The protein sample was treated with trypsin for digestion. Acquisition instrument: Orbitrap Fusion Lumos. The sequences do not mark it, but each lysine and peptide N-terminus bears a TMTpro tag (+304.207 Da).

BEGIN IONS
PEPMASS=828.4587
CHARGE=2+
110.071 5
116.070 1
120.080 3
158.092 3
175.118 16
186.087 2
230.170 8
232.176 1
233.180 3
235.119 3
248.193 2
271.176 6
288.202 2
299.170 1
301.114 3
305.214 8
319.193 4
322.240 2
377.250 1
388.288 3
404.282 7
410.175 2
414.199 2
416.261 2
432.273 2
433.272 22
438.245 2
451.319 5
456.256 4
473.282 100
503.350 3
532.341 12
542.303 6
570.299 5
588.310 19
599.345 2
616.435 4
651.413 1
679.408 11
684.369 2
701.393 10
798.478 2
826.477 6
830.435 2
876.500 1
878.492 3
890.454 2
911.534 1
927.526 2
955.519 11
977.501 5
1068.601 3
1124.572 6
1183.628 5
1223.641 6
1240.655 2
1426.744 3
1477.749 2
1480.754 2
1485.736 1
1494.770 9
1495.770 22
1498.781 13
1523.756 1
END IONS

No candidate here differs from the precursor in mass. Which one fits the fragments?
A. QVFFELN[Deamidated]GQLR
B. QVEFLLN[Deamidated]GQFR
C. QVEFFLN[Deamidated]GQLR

Selected: A, QVFFELN[Deamidated]GQLR. How many b and y ions does each candidate match? 18 for A, 5 for B and 14 for C.

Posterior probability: 99%
Ion assignments: imm(F) at 120.080, y1-NH3 at 158.092, y1 at 175.118, internal GQ at 186.087, y2-NH3 at 271.176, y2 at 288.202, internal GQL at 299.170, internal N[Deamidated]GQ at 301.114, whole tag at 305.214, internal LN[Deamidated]GQ at 414.199, y3 at 416.261, b1 at 433.272, y4-NH3 at 456.256, y4 at 473.282, b2 at 532.341, y5 at 588.310, a3 at 651.413, b3 at 679.408, y6-NH3 at 684.369, y6 at 701.393, a4 at 798.478, b4 at 826.477, y7 at 830.435, a5 at 927.526, b5 at 955.519, y8 at 977.501, b6 at 1068.601, y9 at 1124.572, b7 at 1183.628, y10 at 1223.641, b8 at 1240.655